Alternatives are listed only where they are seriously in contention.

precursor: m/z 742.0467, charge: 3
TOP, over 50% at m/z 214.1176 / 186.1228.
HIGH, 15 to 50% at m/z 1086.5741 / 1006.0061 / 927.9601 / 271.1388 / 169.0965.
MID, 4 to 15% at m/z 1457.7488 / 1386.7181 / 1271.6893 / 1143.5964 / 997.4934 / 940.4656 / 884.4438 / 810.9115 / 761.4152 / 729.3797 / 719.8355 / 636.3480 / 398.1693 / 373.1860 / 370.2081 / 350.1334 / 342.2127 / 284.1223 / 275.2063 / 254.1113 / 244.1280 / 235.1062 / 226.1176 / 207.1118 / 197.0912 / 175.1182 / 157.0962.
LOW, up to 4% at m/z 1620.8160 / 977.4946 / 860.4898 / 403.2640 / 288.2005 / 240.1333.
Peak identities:
ion	m/z
y2	275.2063
y3	403.2640
y6	761.4152
y9	1086.5741
y10	1271.6893
y10++	636.3480
y11	1386.7181
y12	1457.7488
y12++	729.3797
y13	1620.8160
y13++	810.9115
y14++	884.4438
y15++	927.9601
y16++	977.4946
y17++	1006.0061
b2	214.1176
b3	271.1388
b4	370.2081
y17-NH3++	997.4934
b2-NH3	197.0912
b3-NH3	254.1113
a2	186.1228
a4	342.2127
VG internal	157.0962
SF-CO internal	207.1118
GVS-H2O internal	226.1176
SF internal	235.1062
GVS internal	244.1280
YAD internal	350.1334
SFY internal	398.1693
Proposed sequence: NVGVSFYADK(cam)PEVTQEQKK
Confidence in the match: 65%
Close rivals: NVGVSFYADKPE(cam)VTQEQKK 10%; something else 25%
The site of the modification is ambiguous.

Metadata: Digested with trypsin.